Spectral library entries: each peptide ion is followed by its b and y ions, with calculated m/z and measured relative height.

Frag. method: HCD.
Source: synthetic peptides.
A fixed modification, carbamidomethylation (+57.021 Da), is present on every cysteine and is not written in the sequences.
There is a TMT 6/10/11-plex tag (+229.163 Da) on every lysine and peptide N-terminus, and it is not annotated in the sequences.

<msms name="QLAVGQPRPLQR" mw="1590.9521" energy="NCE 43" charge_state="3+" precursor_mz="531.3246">
<ions>
<pt peak_mz="175.119" RelativeIntensity="719" ion="y1"/>
<pt peak_mz="257.161" RelativeIntensity="30" ion="y4^2"/>
<pt peak_mz="303.178" RelativeIntensity="80" ion="y2"/>
<pt peak_mz="358.229" RelativeIntensity="699" ion="b1"/>
<pt peak_mz="383.738" RelativeIntensity="80" ion="y6^2"/>
<pt peak_mz="416.262" RelativeIntensity="50" ion="y3"/>
<pt peak_mz="471.313" RelativeIntensity="769" ion="b2"/>
<pt peak_mz="476.278" RelativeIntensity="50" ion="y8^2"/>
<pt peak_mz="513.314" RelativeIntensity="639" ion="y4"/>
<pt peak_mz="525.812" RelativeIntensity="50" ion="y9^2"/>
<pt peak_mz="540.330" RelativeIntensity="70" ion="b8^2"/>
<pt peak_mz="542.350" RelativeIntensity="999" ion="b3"/>
<pt peak_mz="561.331" RelativeIntensity="90" ion="y10^2"/>
<pt peak_mz="588.856" RelativeIntensity="20" ion="b9^2"/>
<pt peak_mz="617.873" RelativeIntensity="170" ion="y11^2"/>
<pt peak_mz="641.418" RelativeIntensity="280" ion="b4"/>
<pt peak_mz="645.398" RelativeIntensity="40" ion="b10^2"/>
<pt peak_mz="698.440" RelativeIntensity="230" ion="b5"/>
<pt peak_mz="709.427" RelativeIntensity="80" ion="b11^2"/>
<pt peak_mz="766.468" RelativeIntensity="30" ion="y6"/>
<pt peak_mz="826.498" RelativeIntensity="90" ion="b6"/>
<pt peak_mz="894.527" RelativeIntensity="40" ion="y7"/>
<pt peak_mz="923.551" RelativeIntensity="20" ion="b7"/>
<pt peak_mz="951.548" RelativeIntensity="30" ion="y8"/>
<pt peak_mz="1050.617" RelativeIntensity="20" ion="y9"/>
<pt peak_mz="1079.652" RelativeIntensity="30" ion="b8"/>
<pt peak_mz="1121.654" RelativeIntensity="20" ion="y10"/>
<pt peak_mz="1234.738" RelativeIntensity="30" ion="y11"/>
</ions>
</msms>

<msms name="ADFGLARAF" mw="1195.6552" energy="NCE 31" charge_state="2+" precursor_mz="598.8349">
<ions>
<pt peak_mz="166.086" RelativeIntensity="140" ion="y1"/>
<pt peak_mz="237.123" RelativeIntensity="150" ion="y2"/>
<pt peak_mz="301.207" RelativeIntensity="160" ion="b1"/>
<pt peak_mz="393.224" RelativeIntensity="40" ion="y3"/>
<pt peak_mz="416.234" RelativeIntensity="969" ion="b2"/>
<pt peak_mz="464.262" RelativeIntensity="40" ion="y4"/>
<pt peak_mz="480.777" RelativeIntensity="999" ion="b7^2"/>
<pt peak_mz="516.295" RelativeIntensity="250" ion="b8^2"/>
<pt peak_mz="563.303" RelativeIntensity="90" ion="b3"/>
<pt peak_mz="577.346" RelativeIntensity="40" ion="y5"/>
<pt peak_mz="620.324" RelativeIntensity="320" ion="b4"/>
<pt peak_mz="634.367" RelativeIntensity="140" ion="y6"/>
<pt peak_mz="733.408" RelativeIntensity="410" ion="b5"/>
<pt peak_mz="781.436" RelativeIntensity="759" ion="y7"/>
<pt peak_mz="804.445" RelativeIntensity="180" ion="b6"/>
<pt peak_mz="896.462" RelativeIntensity="150" ion="y8"/>
</ions>
</msms>

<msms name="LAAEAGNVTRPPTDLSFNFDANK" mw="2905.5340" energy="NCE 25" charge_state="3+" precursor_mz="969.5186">
<ions>
<pt peak_mz="343.254" RelativeIntensity="174" ion="b1"/>
<pt peak_mz="376.276" RelativeIntensity="65" ion="y1"/>
<pt peak_mz="414.291" RelativeIntensity="109" ion="b2"/>
<pt peak_mz="485.328" RelativeIntensity="65" ion="b3"/>
<pt peak_mz="490.319" RelativeIntensity="43" ion="y2"/>
<pt peak_mz="561.356" RelativeIntensity="413" ion="y3"/>
<pt peak_mz="606.849" RelativeIntensity="239" ion="b10^2"/>
<pt peak_mz="614.371" RelativeIntensity="130" ion="b4"/>
<pt peak_mz="676.383" RelativeIntensity="43" ion="y4"/>
<pt peak_mz="685.408" RelativeIntensity="65" ion="b5"/>
<pt peak_mz="742.430" RelativeIntensity="43" ion="b6"/>
<pt peak_mz="811.939" RelativeIntensity="999" ion="b14^2"/>
<pt peak_mz="823.451" RelativeIntensity="43" ion="y5"/>
<pt peak_mz="847.933" RelativeIntensity="174" ion="y13^2"/>
<pt peak_mz="856.473" RelativeIntensity="22" ion="b7"/>
<pt peak_mz="868.481" RelativeIntensity="43" ion="b15^2"/>
<pt peak_mz="911.997" RelativeIntensity="22" ion="b16^2"/>
<pt peak_mz="937.494" RelativeIntensity="65" ion="y6"/>
<pt peak_mz="976.507" RelativeIntensity="22" ion="y15^2"/>
<pt peak_mz="985.531" RelativeIntensity="22" ion="b17^2"/>
<pt peak_mz="1026.042" RelativeIntensity="43" ion="y16^2"/>
<pt peak_mz="1042.552" RelativeIntensity="43" ion="b18^2"/>
<pt peak_mz="1083.063" RelativeIntensity="22" ion="y17^2"/>
<pt peak_mz="1111.574" RelativeIntensity="65" ion="y18^2"/>
<pt peak_mz="1116.087" RelativeIntensity="22" ion="b19^2"/>
<pt peak_mz="1147.092" RelativeIntensity="109" ion="y19^2"/>
<pt peak_mz="1171.594" RelativeIntensity="22" ion="y8"/>
<pt peak_mz="1173.600" RelativeIntensity="326" ion="b20^2"/>
<pt peak_mz="1211.614" RelativeIntensity="65" ion="y20^2"/>
<pt peak_mz="1247.132" RelativeIntensity="87" ion="y21^2"/>
<pt peak_mz="1266.140" RelativeIntensity="43" ion="b22^2"/>
<pt peak_mz="1282.651" RelativeIntensity="130" ion="y22^2"/>
<pt peak_mz="1284.679" RelativeIntensity="261" ion="y9"/>
<pt peak_mz="1694.859" RelativeIntensity="43" ion="y13"/>
</ions>
</msms>

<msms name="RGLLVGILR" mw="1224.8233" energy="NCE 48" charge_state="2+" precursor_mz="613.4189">
<ions>
<pt peak_mz="175.119" RelativeIntensity="999" ion="y1"/>
<pt peak_mz="288.203" RelativeIntensity="100" ion="y2"/>
<pt peak_mz="335.234" RelativeIntensity="40" ion="b4^2"/>
<pt peak_mz="384.768" RelativeIntensity="50" ion="b5^2"/>
<pt peak_mz="386.271" RelativeIntensity="130" ion="b1"/>
<pt peak_mz="413.279" RelativeIntensity="80" ion="b6^2"/>
<pt peak_mz="443.293" RelativeIntensity="70" ion="b2"/>
<pt peak_mz="458.309" RelativeIntensity="40" ion="y4"/>
<pt peak_mz="556.377" RelativeIntensity="110" ion="b3"/>
<pt peak_mz="557.377" RelativeIntensity="70" ion="y5"/>
<pt peak_mz="669.461" RelativeIntensity="120" ion="b4"/>
<pt peak_mz="670.461" RelativeIntensity="80" ion="y6"/>
<pt peak_mz="768.529" RelativeIntensity="50" ion="b5"/>
<pt peak_mz="783.545" RelativeIntensity="60" ion="y7"/>
<pt peak_mz="825.551" RelativeIntensity="190" ion="b6"/>
<pt peak_mz="840.567" RelativeIntensity="70" ion="y8"/>
</ions>
</msms>

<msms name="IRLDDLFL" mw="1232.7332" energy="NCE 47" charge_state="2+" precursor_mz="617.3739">
<ions>
<pt peak_mz="132.102" RelativeIntensity="60" ion="y1"/>
<pt peak_mz="279.170" RelativeIntensity="50" ion="y2"/>
<pt peak_mz="343.254" RelativeIntensity="100" ion="b1"/>
<pt peak_mz="364.237" RelativeIntensity="639" ion="b4^2"/>
<pt peak_mz="421.750" RelativeIntensity="999" ion="b5^2"/>
<pt peak_mz="478.292" RelativeIntensity="40" ion="b6^2"/>
<pt peak_mz="499.355" RelativeIntensity="40" ion="b2"/>
<pt peak_mz="612.439" RelativeIntensity="10" ion="b3"/>
<pt peak_mz="727.466" RelativeIntensity="90" ion="b4"/>
<pt peak_mz="842.493" RelativeIntensity="300" ion="b5"/>
<pt peak_mz="955.577" RelativeIntensity="10" ion="b6"/>
</ions>
</msms>